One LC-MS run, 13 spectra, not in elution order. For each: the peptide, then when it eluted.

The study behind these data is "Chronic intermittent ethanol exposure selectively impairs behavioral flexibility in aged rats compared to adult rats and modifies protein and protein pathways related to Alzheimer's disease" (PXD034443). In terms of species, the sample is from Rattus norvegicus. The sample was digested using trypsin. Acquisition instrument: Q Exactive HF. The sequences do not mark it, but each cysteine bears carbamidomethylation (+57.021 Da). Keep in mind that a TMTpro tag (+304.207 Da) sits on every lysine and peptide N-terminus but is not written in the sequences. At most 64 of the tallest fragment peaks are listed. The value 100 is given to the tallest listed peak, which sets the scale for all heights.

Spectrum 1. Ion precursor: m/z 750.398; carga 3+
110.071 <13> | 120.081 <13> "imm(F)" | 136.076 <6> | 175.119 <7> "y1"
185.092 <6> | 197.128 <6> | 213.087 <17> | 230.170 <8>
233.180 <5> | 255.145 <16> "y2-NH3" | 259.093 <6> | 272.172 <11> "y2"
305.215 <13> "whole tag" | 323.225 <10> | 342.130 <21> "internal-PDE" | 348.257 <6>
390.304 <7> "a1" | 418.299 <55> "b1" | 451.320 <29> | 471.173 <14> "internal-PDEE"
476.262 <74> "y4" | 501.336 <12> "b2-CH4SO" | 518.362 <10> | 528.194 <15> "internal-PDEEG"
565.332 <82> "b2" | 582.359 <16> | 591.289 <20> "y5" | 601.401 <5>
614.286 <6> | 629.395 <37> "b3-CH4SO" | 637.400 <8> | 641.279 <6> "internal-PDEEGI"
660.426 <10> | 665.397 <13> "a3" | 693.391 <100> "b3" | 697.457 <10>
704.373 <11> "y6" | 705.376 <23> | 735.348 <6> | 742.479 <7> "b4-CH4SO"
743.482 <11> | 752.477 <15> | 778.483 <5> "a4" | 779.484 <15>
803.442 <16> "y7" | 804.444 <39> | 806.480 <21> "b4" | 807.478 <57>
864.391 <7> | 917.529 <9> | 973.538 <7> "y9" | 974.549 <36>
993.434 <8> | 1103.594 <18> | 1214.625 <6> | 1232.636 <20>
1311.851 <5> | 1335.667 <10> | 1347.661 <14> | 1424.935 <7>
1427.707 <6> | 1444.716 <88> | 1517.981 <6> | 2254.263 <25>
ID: LM[+15.9949]QIPDEEGIVIDGFPR, probability 0.99
RT (min): 88.4

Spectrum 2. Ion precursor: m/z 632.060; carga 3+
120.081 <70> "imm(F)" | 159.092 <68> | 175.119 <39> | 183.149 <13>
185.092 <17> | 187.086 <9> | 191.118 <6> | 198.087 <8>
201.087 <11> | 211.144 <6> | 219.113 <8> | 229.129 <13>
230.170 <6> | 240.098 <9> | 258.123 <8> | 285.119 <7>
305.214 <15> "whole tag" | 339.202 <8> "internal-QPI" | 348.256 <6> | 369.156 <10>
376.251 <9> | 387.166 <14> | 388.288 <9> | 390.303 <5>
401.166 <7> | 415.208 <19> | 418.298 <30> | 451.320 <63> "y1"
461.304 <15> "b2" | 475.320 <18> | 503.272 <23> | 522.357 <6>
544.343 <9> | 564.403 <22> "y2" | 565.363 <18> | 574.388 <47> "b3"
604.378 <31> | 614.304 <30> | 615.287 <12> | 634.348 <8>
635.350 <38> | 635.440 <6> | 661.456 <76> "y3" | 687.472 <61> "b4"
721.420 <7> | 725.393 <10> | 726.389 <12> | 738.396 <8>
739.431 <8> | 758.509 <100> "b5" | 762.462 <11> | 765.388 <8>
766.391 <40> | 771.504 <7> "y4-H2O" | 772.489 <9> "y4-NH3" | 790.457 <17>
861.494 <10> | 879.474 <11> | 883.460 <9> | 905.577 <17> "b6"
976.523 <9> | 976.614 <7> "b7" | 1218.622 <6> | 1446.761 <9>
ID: GVLLAFAEQPIK, probability 0.99
Looks chimeric with: LWWADQNLAQLGTCNK, 4+, precursor 632.34. Ions: y2 565.363, b2 604.378, y3 725.393, b3 790.457, b4 861.494, y5 883.460, b5 976.523, b7 1218.622
RT (min): 90.7

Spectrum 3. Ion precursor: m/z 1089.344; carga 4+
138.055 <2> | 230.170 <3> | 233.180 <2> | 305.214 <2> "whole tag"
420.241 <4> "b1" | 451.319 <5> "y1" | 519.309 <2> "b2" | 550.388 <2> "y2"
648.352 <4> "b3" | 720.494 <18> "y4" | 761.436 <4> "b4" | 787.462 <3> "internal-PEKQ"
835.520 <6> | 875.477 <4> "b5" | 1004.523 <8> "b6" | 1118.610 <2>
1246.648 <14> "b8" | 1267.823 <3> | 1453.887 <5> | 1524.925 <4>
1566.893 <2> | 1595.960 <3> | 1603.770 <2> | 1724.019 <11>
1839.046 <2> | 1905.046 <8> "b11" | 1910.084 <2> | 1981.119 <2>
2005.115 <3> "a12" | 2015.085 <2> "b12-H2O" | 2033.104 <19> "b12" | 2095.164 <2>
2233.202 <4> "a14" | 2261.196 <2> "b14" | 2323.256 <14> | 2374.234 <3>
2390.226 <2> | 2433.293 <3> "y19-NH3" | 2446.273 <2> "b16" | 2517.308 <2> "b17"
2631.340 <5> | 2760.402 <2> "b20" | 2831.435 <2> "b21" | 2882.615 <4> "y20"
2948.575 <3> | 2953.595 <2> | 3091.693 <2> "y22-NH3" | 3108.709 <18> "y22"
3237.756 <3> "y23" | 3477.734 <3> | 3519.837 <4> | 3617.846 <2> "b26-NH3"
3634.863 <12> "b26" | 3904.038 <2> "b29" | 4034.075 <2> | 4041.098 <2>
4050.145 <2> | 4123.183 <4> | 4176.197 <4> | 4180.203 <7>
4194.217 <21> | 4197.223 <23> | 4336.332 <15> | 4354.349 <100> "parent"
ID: DVELNELEPEKQPMNAADGAAAGEKNGLVK, probability 0.99
RT (min): 70.6

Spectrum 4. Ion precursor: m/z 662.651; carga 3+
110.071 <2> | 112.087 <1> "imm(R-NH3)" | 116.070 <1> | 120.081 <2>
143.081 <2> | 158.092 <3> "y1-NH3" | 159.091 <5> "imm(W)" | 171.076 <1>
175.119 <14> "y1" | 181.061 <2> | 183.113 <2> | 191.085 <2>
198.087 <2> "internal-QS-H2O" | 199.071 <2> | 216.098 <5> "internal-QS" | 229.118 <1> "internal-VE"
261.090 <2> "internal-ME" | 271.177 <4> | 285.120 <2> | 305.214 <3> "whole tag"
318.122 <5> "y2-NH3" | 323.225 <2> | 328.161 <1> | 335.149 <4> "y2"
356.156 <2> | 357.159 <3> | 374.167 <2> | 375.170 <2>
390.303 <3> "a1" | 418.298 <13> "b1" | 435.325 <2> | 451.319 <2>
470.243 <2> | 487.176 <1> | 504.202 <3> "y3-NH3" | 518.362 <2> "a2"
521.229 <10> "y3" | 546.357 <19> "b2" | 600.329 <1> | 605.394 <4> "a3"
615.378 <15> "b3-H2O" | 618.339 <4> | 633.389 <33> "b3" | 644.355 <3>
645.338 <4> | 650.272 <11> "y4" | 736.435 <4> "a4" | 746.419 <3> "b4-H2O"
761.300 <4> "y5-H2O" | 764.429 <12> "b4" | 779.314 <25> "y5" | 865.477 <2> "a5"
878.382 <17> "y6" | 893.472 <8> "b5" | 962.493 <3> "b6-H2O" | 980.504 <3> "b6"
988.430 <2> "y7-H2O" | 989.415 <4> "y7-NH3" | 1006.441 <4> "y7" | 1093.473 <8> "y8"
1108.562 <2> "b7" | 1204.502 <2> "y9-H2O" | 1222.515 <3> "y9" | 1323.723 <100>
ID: LQSMESQVEEWCR, probability 0.99
RT (min): 73.8

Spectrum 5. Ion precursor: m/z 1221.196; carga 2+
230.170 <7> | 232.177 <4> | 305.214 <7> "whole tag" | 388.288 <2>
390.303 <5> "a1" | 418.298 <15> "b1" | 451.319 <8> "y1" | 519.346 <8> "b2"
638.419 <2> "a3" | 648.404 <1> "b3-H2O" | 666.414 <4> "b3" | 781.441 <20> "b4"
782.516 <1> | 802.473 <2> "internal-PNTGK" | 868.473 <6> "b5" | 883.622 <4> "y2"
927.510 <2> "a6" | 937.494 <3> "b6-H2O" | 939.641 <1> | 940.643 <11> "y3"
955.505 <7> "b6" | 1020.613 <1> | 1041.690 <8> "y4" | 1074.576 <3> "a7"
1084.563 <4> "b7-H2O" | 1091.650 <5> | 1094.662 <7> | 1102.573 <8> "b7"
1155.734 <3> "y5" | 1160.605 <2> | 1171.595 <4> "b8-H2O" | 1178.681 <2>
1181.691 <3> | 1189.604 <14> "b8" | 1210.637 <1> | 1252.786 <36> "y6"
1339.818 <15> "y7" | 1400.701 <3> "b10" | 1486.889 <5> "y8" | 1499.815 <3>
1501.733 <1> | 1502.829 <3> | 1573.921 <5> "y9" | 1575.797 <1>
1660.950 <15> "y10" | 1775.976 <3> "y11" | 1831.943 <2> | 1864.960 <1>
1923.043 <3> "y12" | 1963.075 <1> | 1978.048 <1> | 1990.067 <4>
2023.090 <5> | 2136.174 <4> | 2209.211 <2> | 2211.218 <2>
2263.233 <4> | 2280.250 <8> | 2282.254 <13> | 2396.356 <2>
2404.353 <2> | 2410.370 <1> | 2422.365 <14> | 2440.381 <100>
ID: LTFDSSFSPNTGKK, probability 0.99
RT (min): 64.1

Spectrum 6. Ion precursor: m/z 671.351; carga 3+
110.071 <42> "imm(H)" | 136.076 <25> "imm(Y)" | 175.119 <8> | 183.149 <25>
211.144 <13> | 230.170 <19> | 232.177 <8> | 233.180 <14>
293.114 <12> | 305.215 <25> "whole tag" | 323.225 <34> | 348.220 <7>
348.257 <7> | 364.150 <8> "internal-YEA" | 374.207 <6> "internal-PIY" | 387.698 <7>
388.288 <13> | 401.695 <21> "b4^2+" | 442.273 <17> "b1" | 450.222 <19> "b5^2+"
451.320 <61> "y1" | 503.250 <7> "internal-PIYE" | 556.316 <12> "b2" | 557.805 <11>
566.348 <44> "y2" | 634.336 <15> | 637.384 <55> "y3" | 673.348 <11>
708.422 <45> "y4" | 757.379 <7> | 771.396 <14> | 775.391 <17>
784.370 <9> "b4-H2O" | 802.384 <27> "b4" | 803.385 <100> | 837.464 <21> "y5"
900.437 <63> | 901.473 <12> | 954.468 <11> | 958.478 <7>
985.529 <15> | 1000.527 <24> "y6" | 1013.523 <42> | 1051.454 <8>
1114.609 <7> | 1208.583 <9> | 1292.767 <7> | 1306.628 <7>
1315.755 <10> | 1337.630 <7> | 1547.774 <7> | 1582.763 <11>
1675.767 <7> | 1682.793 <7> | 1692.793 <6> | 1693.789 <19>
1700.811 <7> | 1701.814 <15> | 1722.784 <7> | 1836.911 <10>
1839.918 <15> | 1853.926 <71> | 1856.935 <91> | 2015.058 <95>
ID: HNDMPIYEAADK, probability 0.99
RT (min): 46.0

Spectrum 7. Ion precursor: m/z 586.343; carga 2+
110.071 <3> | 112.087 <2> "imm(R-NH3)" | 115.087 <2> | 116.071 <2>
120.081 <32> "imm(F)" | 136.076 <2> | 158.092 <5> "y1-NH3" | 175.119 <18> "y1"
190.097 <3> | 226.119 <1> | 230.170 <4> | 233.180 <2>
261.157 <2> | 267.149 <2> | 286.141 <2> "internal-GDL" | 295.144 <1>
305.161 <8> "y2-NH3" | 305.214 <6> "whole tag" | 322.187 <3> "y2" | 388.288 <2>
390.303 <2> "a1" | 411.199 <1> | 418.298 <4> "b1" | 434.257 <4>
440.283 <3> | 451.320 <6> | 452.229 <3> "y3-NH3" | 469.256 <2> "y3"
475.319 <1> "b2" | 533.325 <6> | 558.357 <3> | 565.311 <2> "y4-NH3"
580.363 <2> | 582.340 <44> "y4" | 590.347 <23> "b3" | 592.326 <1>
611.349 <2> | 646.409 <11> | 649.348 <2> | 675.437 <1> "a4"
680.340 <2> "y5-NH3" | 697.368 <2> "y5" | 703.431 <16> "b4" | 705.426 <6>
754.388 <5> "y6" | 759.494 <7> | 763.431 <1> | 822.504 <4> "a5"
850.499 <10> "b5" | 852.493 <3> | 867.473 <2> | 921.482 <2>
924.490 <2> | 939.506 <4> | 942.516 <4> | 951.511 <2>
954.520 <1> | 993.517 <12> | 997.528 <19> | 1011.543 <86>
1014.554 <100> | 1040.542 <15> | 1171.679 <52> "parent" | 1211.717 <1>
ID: LGDLFFR, probability 0.99
RT (min): 85.9

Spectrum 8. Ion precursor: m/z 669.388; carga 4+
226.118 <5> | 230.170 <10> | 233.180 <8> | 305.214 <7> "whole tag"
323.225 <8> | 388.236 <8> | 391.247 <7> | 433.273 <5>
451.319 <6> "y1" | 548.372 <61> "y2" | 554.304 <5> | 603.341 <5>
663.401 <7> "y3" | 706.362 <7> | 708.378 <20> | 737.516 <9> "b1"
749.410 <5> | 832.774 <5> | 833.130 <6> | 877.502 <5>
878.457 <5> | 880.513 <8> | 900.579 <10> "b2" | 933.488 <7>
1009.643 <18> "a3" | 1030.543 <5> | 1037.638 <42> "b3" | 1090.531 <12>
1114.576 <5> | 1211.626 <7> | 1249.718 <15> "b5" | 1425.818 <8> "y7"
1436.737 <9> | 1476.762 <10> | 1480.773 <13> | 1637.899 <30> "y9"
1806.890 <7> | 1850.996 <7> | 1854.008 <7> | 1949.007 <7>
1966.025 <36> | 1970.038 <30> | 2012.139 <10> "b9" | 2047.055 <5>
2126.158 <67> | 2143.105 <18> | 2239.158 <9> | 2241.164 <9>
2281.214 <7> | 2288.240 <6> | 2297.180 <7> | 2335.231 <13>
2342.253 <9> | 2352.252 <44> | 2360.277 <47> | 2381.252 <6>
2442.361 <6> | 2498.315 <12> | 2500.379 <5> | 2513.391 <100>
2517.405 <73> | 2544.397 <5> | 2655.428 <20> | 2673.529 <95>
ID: KYHPDTNKDDPK, probability 0.99
RT (min): 30.2

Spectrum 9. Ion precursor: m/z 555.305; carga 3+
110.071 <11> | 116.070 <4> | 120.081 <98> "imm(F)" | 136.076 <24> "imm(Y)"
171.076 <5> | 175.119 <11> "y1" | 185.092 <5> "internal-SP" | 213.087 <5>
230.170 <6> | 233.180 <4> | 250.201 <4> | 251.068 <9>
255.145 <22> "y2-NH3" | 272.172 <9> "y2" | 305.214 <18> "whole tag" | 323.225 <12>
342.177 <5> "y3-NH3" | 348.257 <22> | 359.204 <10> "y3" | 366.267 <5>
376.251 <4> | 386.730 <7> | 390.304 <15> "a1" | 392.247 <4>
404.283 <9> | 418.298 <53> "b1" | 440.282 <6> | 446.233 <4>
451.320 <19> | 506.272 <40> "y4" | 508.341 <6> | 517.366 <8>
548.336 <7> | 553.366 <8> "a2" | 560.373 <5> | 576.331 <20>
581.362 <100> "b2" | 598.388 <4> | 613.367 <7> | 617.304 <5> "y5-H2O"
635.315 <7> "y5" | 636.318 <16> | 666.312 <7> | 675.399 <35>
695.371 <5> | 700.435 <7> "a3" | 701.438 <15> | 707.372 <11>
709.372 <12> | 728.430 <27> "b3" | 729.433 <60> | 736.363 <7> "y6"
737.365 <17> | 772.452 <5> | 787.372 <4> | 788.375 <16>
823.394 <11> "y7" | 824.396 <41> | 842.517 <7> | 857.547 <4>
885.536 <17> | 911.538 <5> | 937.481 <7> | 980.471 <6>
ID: IYFLSTEFSPR, probability 0.99
RT (min): 88.5

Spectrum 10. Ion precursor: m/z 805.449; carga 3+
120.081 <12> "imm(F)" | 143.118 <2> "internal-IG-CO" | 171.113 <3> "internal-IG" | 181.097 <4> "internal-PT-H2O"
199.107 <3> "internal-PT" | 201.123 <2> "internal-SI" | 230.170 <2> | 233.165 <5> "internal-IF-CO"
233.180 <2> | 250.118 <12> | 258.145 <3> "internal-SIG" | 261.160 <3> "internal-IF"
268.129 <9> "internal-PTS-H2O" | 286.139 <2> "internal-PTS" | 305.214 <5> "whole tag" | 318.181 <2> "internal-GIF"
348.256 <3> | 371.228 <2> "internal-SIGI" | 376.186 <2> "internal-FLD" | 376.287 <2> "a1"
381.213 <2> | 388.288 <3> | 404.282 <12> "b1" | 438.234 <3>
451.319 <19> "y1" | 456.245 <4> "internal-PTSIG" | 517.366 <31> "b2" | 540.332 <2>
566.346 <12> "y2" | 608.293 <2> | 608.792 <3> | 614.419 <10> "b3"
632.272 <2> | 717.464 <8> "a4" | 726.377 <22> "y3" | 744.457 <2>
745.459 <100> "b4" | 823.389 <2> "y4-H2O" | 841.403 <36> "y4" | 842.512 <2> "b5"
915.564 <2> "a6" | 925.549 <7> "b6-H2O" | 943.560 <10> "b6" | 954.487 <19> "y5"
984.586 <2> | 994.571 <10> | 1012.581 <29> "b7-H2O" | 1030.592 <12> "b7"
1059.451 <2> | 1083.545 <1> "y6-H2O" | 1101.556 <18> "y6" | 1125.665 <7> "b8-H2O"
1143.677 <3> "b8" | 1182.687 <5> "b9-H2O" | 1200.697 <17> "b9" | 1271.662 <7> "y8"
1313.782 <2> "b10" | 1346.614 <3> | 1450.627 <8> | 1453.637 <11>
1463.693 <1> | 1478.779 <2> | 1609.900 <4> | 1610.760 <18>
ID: VLPMPTSIGIFLDCDK, probability 0.99
RT (min): 101.6

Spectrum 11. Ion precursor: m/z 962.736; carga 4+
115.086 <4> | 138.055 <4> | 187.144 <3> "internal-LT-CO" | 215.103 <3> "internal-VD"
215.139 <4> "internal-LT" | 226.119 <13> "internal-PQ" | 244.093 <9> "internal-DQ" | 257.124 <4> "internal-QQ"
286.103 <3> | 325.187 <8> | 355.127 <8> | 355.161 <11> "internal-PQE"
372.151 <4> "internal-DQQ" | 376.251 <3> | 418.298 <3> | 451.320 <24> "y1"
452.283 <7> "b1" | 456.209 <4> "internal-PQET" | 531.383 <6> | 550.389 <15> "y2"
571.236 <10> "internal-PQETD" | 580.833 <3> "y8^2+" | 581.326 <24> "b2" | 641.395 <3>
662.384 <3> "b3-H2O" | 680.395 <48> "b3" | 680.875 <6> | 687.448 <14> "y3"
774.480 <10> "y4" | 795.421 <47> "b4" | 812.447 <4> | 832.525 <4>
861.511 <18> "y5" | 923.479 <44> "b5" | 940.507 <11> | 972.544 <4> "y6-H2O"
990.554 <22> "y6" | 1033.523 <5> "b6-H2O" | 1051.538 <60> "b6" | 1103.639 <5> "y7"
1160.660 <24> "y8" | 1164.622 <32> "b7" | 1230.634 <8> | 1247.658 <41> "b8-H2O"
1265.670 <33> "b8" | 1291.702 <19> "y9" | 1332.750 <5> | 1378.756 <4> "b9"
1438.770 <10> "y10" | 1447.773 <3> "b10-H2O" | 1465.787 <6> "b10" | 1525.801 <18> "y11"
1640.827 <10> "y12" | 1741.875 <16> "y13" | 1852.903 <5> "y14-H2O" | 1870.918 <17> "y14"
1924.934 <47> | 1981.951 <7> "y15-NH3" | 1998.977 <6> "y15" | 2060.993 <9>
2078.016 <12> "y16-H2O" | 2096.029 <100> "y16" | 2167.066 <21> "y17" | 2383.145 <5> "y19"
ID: FEVDQQLTLSSEAPQETDSFMGIESSHVK, probability 0.99
RT (min): 84.3

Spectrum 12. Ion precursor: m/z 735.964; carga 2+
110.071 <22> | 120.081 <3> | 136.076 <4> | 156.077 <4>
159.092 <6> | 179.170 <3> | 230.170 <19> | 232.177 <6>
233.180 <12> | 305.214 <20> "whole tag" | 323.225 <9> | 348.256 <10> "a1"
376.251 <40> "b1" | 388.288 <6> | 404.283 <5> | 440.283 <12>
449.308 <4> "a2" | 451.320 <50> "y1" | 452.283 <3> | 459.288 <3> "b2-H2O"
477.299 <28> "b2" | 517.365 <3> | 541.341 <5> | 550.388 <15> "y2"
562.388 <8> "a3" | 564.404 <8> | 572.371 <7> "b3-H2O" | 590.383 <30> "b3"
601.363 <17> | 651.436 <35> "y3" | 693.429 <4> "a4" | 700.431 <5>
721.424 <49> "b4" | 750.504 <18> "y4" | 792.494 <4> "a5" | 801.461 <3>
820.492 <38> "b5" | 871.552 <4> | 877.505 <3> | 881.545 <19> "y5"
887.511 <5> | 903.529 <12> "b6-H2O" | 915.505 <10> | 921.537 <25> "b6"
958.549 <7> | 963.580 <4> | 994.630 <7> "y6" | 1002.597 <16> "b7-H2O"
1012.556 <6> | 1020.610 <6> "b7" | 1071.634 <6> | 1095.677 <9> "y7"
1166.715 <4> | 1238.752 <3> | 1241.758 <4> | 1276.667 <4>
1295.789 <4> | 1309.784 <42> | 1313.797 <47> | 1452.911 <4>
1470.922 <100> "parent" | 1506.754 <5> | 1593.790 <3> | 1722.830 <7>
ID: ATIMVTVK, probability 0.99
RT (min): 65.0

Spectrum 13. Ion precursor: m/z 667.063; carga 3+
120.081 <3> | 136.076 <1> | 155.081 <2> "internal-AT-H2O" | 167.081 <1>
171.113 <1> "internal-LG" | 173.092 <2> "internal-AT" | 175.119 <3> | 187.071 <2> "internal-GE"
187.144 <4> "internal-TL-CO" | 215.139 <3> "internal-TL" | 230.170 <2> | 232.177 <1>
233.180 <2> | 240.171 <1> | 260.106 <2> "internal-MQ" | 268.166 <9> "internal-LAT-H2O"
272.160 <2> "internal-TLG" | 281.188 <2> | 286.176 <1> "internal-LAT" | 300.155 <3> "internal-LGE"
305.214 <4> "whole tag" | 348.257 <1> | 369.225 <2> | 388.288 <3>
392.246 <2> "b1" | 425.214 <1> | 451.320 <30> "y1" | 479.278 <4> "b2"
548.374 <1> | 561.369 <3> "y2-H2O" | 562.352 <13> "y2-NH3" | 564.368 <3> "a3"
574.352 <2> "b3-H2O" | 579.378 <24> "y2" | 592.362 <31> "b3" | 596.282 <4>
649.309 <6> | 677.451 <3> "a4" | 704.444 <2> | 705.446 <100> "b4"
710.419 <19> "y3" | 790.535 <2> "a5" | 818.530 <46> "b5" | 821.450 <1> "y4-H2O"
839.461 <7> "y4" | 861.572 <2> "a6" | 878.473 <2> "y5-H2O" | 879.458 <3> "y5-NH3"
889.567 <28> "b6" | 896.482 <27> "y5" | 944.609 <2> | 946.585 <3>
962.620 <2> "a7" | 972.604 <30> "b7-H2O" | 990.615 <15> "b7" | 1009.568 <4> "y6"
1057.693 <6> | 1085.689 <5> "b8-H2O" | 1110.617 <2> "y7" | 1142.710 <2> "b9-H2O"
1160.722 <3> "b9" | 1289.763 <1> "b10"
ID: SSLLLATLGEMQK, probability 0.99
RT (min): 92.6